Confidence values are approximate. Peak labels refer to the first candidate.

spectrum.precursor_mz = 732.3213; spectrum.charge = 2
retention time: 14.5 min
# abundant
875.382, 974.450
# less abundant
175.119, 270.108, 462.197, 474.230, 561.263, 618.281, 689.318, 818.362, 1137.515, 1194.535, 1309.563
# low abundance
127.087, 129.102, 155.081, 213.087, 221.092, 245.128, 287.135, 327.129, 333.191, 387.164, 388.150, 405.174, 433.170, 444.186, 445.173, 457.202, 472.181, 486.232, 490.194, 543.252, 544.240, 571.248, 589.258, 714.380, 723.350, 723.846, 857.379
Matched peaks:
mz,ion
875.382,y9
974.450,y10
462.197,a5
689.318,y7
270.108,b3
561.263,y5
618.281,y6
1194.535,y12
818.362,y8
175.119,y1
1309.563,y13
1137.515,y11
474.230,y4
490.194,b5
327.129,b4
213.087,int(PD)
155.081,b2
457.202,y4-NH3
127.087,a2
544.240,y5-NH3
472.181,b5-H2O
287.135,y2-NH3
589.258,b6
543.252,y5-H2O
433.170,int(PDGY)
857.379,y9-H2O
221.092,int(GY)
571.248,b6-H2O
Best hit: GPDGYVGEAGSP(+15.99)GER, 0.70
Neutral mass: 1462.628 Da

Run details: Sample organism: Bos taurus. Conditions of this sample: strain: Holstein; material: rumen epithelium. Digestion: trypsin. Fragmentation was carried out by HCD, with Q Exactive HF as the instrument.